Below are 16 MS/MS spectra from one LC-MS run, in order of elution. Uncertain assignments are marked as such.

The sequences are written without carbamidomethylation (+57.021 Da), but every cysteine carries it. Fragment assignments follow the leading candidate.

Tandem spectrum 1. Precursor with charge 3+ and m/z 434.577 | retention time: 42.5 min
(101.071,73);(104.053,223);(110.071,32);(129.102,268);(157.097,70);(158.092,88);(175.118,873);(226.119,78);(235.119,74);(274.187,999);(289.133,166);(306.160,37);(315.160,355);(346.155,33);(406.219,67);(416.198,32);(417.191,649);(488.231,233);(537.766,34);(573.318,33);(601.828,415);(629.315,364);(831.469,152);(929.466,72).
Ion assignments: 175.118 y1 +R | 274.187 y2 +V | 831.469 y7 | 573.318 y10^2 +SVQ | 601.828 y11^2 +G | 157.097 b2 +VG | 158.092 y1-NH3 | 226.119 b3-H2O | 129.102 a2 | 101.071 Imm-Q
Candidate sequences:
1. VGSVQSQKVDVR: 0.90
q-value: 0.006
Measured neutral mass: 1300.709 Da

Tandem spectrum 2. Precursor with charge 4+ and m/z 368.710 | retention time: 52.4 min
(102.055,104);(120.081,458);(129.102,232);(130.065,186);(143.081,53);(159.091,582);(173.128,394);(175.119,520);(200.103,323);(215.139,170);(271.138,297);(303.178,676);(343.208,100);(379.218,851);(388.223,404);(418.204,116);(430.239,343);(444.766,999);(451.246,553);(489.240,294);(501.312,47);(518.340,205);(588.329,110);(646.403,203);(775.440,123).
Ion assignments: 175.119 y1 +R | 518.340 y4 +SKK | 646.403 y5 +Q | 775.440 y6 +E | 388.223 y6^2 | 444.766 y7^2 +I | 501.312 y8^2 +I | 200.103 b2 +AQ | 271.138 b3 +A | 379.218 y6-H2O^2 | 143.081 int(AA) | 102.055 Imm-E
Candidate sequences:
1. AQAAEIIEQSKKR: 0.99
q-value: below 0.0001
Measured neutral mass: 1470.811 Da
Probably co-isolated: RSVSWADQR (3+), giving 303.178 y2 | 343.208 b3 | 418.204 y3 | 430.239 b4 | 489.240 y4

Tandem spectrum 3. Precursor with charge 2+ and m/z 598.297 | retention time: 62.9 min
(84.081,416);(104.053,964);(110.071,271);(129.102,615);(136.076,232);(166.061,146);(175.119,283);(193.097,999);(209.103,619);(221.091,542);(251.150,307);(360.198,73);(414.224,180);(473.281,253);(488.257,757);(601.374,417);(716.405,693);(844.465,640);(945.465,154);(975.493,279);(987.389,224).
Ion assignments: 175.119 y1 +R | 360.198 y3 +NA | 473.281 y4 +L | 601.374 y5 +K | 716.405 y6 +D | 844.465 y7 +Q | 975.493 y8 +M | 488.257 y8^2 | 221.091 b2 +GY | 414.224 y7-NH3^2 | 193.097 a2 | 84.081 Imm-K-NH3 | 104.053 Imm-M | 136.076 Imm-Y
Candidate sequences:
1. GYMQDKLNAR: 0.99
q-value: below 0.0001
Measured neutral mass: 1194.579 Da

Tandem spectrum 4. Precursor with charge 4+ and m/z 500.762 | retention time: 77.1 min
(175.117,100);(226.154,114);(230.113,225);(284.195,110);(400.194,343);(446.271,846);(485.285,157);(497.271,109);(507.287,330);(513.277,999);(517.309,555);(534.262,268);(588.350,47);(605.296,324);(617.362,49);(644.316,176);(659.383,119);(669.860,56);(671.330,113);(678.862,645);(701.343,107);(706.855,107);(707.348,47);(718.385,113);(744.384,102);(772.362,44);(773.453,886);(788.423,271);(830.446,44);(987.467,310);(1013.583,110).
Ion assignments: 175.117 y1 +R | 446.271 y4 +GTI | 517.309 y5 +A | 588.350 y6 +A | 659.383 y7 +A | 788.423 y8 +E | 1013.583 y10 +PK | 507.287 y10^2 | 678.862 y14^2 | 744.384 y15^2 +M | 400.194 b3 +NRE | 513.277 b4 +L | 644.316 b5 +M | 701.343 b6 +G | 987.467 b9 +ATN | 671.330 b12^2 +PKE | 706.855 b13^2 +A | 669.860 y14-H2O^2 | 485.285 a4 | 226.154 int(PK) | 230.113 int(GAT) | 497.271 int(PKEAA)
Candidate sequences:
1. NRELMGATNPKEAAAGTIR: 0.99
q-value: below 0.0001
Measured neutral mass: 1999.019 Da

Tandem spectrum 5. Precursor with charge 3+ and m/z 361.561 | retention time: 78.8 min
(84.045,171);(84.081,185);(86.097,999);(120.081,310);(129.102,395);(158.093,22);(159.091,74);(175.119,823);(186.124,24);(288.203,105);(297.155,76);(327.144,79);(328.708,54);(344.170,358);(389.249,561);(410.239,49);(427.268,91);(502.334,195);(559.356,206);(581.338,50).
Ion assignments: 175.119 y1 +R | 288.203 y2 +L | 389.249 y3 +T | 502.334 y4 +I | 559.356 y5 +G | 328.708 y6^2 +P | 186.124 b2 +GK | 427.268 b4 +LQ | 581.338 b6 +PG | 158.093 y1-NH3 | 410.239 b4-NH3 | 84.045 Imm-Q-NH3 | 84.081 Imm-K-NH3 | 86.097 Imm-L/I
Candidate sequences:
1. GKLQPGITLR: 0.98
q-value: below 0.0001
Measured neutral mass: 1081.661 Da

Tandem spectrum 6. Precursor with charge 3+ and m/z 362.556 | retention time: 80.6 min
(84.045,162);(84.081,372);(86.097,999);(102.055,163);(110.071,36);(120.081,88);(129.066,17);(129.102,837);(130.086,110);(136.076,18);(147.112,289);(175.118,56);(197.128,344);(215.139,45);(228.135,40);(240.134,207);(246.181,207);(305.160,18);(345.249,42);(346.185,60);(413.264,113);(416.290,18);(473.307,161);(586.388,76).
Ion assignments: 147.112 y1 +K | 246.181 y2 +V | 345.249 y3 +V | 416.290 y4 +A | 473.307 y5 +G | 586.388 y6 +L | 129.102 y1-H2O | 130.086 y1-NH3 | 413.264 y8-H2O^2 | 102.055 a1 | 215.139 a2 | 129.066 int(GA) | 228.135 int(GAV) | 84.045 Imm-E-H2O | 84.081 Imm-K-NH3 | 86.097 Imm-L/I
Candidate sequences:
1. ELEKLGAVVK: 0.99
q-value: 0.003
Measured neutral mass: 1084.646 Da

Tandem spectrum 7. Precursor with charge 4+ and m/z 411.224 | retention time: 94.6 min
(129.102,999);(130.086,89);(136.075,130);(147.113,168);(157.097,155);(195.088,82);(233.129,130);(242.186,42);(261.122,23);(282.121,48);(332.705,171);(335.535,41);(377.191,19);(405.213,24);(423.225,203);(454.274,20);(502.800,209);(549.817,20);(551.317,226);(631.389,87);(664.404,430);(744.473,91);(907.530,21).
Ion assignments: 147.113 y1 +K | 631.389 y5 | 744.473 y6 +L | 907.530 y7 +Y | 454.274 y7^2 | 502.800 y8^2 +P | 335.535 y8^3 | 195.088 b2 +GH | 282.121 b3 +S | 129.102 y1-H2O | 130.086 y1-NH3 | 377.191 b4-H2O | 136.075 Imm-Y
Candidate sequences:
1. GHSLQDPYLNTLRK: 0.99
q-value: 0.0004
Measured neutral mass: 1640.867 Da

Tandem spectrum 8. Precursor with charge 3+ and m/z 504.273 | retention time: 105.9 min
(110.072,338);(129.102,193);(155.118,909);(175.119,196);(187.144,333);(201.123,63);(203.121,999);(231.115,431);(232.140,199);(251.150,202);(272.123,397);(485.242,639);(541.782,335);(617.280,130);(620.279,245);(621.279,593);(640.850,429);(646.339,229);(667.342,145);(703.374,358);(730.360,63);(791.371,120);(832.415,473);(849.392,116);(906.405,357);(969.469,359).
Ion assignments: 175.119 y1 +R | 703.374 y6 | 832.415 y7 +E | 969.469 y8 +H | 485.242 y8^2 | 541.782 y9^2 +L | 640.850 y11^2 +VV | 231.115 b2 +VM | 203.121 a2 | 251.150 int(LH) | 110.072 Imm-H
Candidate sequences:
1. VMVVLHETGQLER: 0.99
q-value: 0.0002
Measured neutral mass: 1509.797 Da

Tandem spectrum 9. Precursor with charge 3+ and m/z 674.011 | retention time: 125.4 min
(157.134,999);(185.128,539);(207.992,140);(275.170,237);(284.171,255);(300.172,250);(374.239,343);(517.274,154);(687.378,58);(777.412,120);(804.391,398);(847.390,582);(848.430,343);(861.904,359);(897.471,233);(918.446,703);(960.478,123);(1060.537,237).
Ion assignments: 284.171 y2 +HK | 847.390 y7 | 960.478 y8 +L | 804.391 y13^2 | 861.904 y14^2 +D | 918.446 y15^2 +L | 185.128 b2 +AL | 897.471 b8 | 1060.537 b9 +Y | 157.134 a2
Candidate sequences:
1. ALLDARQEYLGDEVYHK: 0.90
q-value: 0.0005
Measured neutral mass: 2019.011 Da

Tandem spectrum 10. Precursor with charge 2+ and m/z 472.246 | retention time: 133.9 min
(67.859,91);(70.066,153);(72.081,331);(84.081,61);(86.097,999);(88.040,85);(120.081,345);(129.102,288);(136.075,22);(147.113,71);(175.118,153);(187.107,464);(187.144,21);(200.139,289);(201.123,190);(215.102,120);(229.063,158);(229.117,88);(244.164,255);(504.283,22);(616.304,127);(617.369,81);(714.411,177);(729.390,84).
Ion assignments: 147.113 y1 +K | 244.164 y2 +P | 616.304 y5 +GWE | 729.390 y6 +L | 215.102 b2 +DV | 129.102 y1-H2O | 88.040 a1 | 187.107 a2 | 70.066 Imm-P | 72.081 Imm-V | 84.081 Imm-K-NH3 | 86.097 Imm-L/I
Candidate sequences:
1. DVLGWEPK: 0.95
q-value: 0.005
Measured neutral mass: 942.477 Da

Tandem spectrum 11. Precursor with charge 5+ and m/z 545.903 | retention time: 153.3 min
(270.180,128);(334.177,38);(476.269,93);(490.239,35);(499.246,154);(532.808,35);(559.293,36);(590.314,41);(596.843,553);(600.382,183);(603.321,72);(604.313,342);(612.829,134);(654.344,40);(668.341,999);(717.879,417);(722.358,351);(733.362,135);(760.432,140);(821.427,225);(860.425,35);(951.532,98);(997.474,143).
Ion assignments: 951.532 y9 | 476.269 y9^2 | 532.808 y10^2 +I | 596.843 y12^2 +GA | 490.239 b4 | 860.425 b8 | 997.474 b9 +H | 499.246 b9^2 | 604.313 b11^2 +PL | 668.341 b12^2 +Q | 717.879 b13^2 +V
Candidate sequences:
1. FRDAVAAEHPLQVVGAINANHALLAK: 0.90
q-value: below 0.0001
Measured neutral mass: 2724.479 Da
Probably co-isolated: LGVVYTPWR (2+), giving 270.180 b3 | 559.293 y4 | 722.358 y5 | 821.427 y6

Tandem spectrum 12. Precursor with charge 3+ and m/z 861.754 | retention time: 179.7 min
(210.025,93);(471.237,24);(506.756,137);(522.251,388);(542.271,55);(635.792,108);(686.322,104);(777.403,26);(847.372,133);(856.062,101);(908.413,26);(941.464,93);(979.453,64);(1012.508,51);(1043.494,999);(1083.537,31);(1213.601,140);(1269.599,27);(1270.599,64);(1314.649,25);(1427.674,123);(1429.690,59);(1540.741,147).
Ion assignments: 847.372 y6 | 1043.494 y8 +PV | 522.251 y8^2 | 1213.601 y10 +GL | 1314.649 y11 +T | 1429.690 y12 +D | 941.464 b9 | 471.237 b9^2 | 1012.508 b10 +A | 506.756 b10^2 | 1083.537 b11 +A | 542.271 b11^2 | 1269.599 b13 +AD | 1427.674 b15 +TG | 1540.741 b16 +L | 856.062 prec-NH3^3
Candidate sequences:
1. ALERDGALDAAADTGLPVCLMHMR: 0.90
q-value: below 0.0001
Measured neutral mass: 2582.240 Da

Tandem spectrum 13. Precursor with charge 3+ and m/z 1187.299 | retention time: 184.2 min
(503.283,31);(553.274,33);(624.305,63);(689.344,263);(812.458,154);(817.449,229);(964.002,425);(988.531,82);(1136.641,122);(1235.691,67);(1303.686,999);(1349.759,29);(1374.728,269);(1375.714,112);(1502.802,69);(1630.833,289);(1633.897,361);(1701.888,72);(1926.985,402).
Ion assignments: 503.283 y5 | 689.344 y7 +GE | 988.531 y10 +SLV | 1303.686 y13 +PAF | 1374.728 y14 +A | 1502.802 y15 +Q | 1630.833 y17 +GA | 1701.888 y18 +A | 1926.985 y20 +PQ | 964.002 y20^2 | 812.458 b8 | 1136.641 b11 +PVQ | 1235.691 b12 +V | 1349.759 b13 +N | 1633.897 b16 +GNL | 817.449 b16^2 | 553.274 int(PQAGAQ)
Candidate sequences:
1. AQVTLKGNPVQVNGNLPQAGAQAPAFSLVGEGLADK: 0.90
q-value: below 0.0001
Measured neutral mass: 3558.875 Da

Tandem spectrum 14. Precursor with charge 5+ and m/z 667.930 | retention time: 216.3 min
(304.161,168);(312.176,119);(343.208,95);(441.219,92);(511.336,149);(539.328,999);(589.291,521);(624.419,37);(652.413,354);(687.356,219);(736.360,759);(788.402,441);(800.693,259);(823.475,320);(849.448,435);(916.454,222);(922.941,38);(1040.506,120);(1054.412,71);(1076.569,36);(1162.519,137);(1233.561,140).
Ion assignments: 312.176 y2 +HR | 441.219 y3 +E | 687.356 y5 +FV | 788.402 y6 +T | 916.454 y7 +Q | 1162.519 y9 +DM | 1233.561 y10 +A | 922.941 y15^2 | 800.693 y20^3 | 343.208 b3 +SRV | 539.328 b5 +PV | 652.413 b6 +I | 823.475 b8 +NG | 511.336 a5 | 624.419 a6
Candidate sequences:
1. SRVPVINGLSDESHPCQLLADMQTFVEHR: 0.90
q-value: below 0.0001
Measured neutral mass: 3334.614 Da
Probably co-isolated: GASGQAVQNLNILFGLDER (3+), giving 304.161 y2 | 589.291 y5 | 736.360 y6 | 849.448 y7 | 1040.506 b11 | 1076.569 y9

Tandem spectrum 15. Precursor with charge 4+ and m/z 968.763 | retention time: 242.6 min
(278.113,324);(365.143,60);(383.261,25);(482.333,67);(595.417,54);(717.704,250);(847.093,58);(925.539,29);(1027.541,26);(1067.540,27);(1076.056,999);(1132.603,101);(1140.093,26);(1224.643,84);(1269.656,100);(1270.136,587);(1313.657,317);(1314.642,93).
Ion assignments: 1027.541 y18^2 | 1076.056 y19^2 +P | 717.704 y19^3 | 1132.603 y20^2 +L | 383.261 b4 | 482.333 b5 +V | 595.417 b6 +I | 925.539 b9 +SDQ | 1224.643 b12 +PDS | 1067.540 y19-NH3^2
Candidate sequences:
1. IVGIVISDQPDSPSTVLPPDDETQGIADHLINFLKK: 0.60
2. none of these: 0.40
Measured neutral mass: 3871.023 Da

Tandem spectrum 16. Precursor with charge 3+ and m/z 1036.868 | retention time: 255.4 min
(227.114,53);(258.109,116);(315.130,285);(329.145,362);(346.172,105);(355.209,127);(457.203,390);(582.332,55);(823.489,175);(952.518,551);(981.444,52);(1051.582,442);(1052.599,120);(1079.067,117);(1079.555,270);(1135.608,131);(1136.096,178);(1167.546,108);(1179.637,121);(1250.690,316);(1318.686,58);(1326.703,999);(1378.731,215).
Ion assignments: 227.114 y2 +AH | 355.209 y3 +K | 582.332 y5 +NL | 823.489 y7 +LQ | 952.518 y8 +E | 1051.582 y9 +V | 1179.637 y10 +Q | 1250.690 y11 +A | 1378.731 y13 +GA | 1079.067 y21^2 | 1135.608 y22^2 +I | 1326.703 y25^2 +PWV | 329.145 b4 | 457.203 b5 +Q | 258.109 int(EQ) | 315.130 int(GEQ)
Candidate sequences:
1. AAGEQPWVIGHIAEAAEGAAQVELQNLKAH: 0.90
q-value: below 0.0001
Measured neutral mass: 3107.582 Da

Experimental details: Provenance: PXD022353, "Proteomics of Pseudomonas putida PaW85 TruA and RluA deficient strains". Sample organism: Pseudomonas putida KT2440. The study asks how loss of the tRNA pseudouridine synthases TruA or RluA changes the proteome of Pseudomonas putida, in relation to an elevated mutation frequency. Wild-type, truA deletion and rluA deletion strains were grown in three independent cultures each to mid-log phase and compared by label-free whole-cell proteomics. Conditions of this sample: strain: PaW85 (KT2440 isogenic); material: whole cells; genotype: truA deletion; medium: M9 glucose + casamino acids; time: mid-log phase. Digestion was done with trypsin. The mass spectrometer used for acquisition was LTQ Orbitrap XL.